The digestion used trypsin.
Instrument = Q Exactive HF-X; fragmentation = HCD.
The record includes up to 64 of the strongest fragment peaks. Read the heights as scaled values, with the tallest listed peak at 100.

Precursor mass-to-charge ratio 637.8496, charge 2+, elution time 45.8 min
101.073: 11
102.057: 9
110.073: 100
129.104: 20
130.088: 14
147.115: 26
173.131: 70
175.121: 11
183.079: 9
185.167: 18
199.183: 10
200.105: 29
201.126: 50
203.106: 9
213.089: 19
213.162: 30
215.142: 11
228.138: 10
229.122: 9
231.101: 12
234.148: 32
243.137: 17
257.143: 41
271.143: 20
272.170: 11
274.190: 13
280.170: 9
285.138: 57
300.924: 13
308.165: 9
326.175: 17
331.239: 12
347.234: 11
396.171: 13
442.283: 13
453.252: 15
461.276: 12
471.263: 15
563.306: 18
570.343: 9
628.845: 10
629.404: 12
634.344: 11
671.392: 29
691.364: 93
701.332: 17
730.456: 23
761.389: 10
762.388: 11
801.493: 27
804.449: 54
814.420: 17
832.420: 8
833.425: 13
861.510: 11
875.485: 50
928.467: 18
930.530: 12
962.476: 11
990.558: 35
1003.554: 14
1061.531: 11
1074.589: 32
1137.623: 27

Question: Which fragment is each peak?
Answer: imm. E = 102.057; imm. H = 110.073; y1-H2O = 129.104; y1-NH3 = 130.088; y1 = 147.115; y2 = 234.148; a2 = 257.143; b2 = 285.138; y3 = 347.234; b3-H2O = 396.171; y4 = 461.276; precursor-H2O++ = 628.845; b6 = 701.332; b7 = 814.420; y8 = 861.510; b8 = 928.467; y9 = 990.558; y10 = 1137.623

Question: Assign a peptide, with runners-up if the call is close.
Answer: HFESSLLNLSK
Reliability: high

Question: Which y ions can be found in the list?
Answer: y1, y2, y3, y4, y8, y9 and y10.